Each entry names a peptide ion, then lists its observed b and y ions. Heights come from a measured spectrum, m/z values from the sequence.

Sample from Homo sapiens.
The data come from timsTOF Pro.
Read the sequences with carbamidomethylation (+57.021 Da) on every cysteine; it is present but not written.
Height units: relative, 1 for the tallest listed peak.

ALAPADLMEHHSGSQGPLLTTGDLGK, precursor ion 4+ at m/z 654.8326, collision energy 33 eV
256.1656	0.357 <b3>
317.2183	0.511 <y3>
353.2183	0.620 <b4>
432.2453	0.335 <y4>
489.2668	0.276 <y5>
507.7951	0.407 <y10++>
539.2824	0.204 <b6>
590.3144	0.729 <y6>
652.3665	0.217 <b7>
691.3621	1.000 <y7>
784.4073	0.471 <y16++>
801.8701	0.986 <b16++>
804.4462	0.552 <y8>
850.3965	0.290 <b17++>
906.9385	0.498 <b18++>
917.5302	0.226 <y9>
1014.5830	0.267 <y10>
1064.5282	0.262 <b21++>
1071.6045	0.091 <y11>

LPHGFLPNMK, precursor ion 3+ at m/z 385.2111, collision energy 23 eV
278.1533	0.654 <y2>
392.1962	0.523 <y3>
405.2245	0.962 <b4>
472.2446	1.000 <y8++>
489.2490	0.869 <y4>
552.2929	0.514 <b5>

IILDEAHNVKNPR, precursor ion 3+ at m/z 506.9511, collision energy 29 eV
272.1717	0.292 <y2>
386.2146	0.595 <y3>
432.7436	0.595 <y7++>
468.2621	0.381 <y8++>
514.3096	0.607 <y4>
532.7834	0.405 <y9++>
567.3193	0.482 <b10++>
584.3290	0.411 <b5>
590.2969	0.679 <y10++>
613.3780	0.643 <y5>
646.8389	0.720 <y11++>
703.3810	0.363 <y12++>
727.4210	0.744 <y6>
864.4799	0.399 <y7>
935.5170	1.000 <y8>